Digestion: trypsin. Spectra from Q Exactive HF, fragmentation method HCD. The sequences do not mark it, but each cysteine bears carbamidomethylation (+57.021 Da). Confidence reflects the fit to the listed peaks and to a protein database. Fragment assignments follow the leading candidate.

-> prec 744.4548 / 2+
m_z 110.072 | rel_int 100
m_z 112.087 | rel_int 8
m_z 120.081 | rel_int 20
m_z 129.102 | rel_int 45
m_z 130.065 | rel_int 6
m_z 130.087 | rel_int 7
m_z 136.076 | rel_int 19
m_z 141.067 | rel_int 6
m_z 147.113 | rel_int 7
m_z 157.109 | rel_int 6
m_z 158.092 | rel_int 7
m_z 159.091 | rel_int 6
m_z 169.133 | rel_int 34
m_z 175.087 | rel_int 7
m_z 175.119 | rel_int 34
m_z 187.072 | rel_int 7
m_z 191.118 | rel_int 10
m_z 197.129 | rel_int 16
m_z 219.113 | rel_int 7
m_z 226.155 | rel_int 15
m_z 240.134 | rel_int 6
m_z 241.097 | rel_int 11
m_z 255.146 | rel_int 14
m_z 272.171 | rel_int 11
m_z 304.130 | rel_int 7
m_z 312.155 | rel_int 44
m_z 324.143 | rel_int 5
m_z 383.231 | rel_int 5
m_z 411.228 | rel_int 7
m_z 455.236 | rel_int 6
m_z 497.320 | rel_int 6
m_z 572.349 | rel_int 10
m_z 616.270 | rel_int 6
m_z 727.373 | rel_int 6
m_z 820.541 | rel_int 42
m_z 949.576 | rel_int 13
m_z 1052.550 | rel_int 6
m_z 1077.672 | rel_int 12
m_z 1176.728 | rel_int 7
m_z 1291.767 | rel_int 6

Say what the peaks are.
imm(R-NH3): 112.087
y(1)-H2O: 157.109
y(1)-NH3: 158.092
a(2): 169.133
y(1): 175.119
b(2): 197.129
internal PK: 226.155
y(2)-NH3: 255.146
y(2): 272.171
b(3): 312.155
a(4): 383.231
b(4): 411.228
y(4): 497.320
y(7): 820.541
y(8): 949.576
y(9): 1077.672
y(10): 1176.728
y(11): 1291.767

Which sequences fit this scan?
{"PVDVKEPILPKPR": 0.99}

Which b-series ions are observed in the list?
b2, b3 and b4.

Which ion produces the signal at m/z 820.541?
mz=820.541; ion=y(7); description=the last 7 residues (PILPKPR), charge 1+

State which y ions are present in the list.
y1, y2, y4, y7, y8, y9, y10 and y11.